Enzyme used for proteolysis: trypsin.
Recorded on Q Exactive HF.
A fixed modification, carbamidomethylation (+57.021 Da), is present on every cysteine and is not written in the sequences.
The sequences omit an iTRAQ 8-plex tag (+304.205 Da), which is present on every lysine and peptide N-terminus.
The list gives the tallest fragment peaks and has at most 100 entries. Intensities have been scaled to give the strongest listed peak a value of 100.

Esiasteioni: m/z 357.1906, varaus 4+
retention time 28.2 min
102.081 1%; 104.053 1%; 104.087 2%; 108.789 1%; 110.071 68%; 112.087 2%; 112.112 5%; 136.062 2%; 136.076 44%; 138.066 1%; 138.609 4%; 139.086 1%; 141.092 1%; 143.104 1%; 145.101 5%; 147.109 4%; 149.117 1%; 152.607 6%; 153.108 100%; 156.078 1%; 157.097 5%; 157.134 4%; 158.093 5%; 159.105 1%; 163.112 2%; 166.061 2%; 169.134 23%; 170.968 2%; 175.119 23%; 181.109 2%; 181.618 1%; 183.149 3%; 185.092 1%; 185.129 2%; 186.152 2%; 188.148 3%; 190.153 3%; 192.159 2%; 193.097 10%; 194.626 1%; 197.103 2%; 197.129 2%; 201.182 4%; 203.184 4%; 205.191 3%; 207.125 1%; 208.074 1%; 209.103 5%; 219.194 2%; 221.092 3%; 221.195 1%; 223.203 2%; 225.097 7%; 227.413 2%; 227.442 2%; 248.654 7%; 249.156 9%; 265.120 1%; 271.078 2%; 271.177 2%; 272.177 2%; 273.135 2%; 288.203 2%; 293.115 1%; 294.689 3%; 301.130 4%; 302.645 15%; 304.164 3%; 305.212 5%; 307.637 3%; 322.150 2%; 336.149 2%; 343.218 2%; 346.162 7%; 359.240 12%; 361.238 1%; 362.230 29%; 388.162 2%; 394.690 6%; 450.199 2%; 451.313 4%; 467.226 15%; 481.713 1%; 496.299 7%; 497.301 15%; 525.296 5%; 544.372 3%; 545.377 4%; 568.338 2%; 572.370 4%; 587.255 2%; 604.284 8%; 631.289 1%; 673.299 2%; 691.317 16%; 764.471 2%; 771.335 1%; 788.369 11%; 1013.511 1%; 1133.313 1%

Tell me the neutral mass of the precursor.
With 1.00728 as the proton mass, (m/z − 1.00728) × 4 = 1424.733 Da.

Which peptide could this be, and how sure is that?
GYLPSHYER
Probability: 0.99

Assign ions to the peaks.
y_1 175.119, y_2 304.164, y_3 467.226, y_4 604.284, y_4++ 302.645, y_5 691.317, y_5++ 346.162, y_6 788.369, y_6++ 394.690, b_1 362.230, b_2 525.296, y_1-NH3 158.093, y_3-NH3 450.199, y_4-NH3 587.255, y_5-H2O 673.299, y_6-NH3 771.335, a_2 497.301, PS-CO internal 157.097, PS internal 185.092, SH-CO internal 197.103, SH internal 225.097, YE-CO internal 265.120, HY-CO internal 273.135, YE internal 293.115, HY internal 301.130, PSH internal 322.150, SHY internal 388.162, H immonium 110.071, R-NH3 immonium 112.087, Y immonium 136.076, whole tag 305.212

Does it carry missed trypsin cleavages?
Count: 0.

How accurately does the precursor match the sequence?
Calculation gives m/z 357.1912, hence an error of -1.6 ppm.

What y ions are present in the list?
y1, y2, y3, y4, y5 and y6.

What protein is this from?
Pre-mRNA-processing-splicing factor 8 (A0A8C2RQZ4), residues 2250 to 2258 (shared; other genes: 2).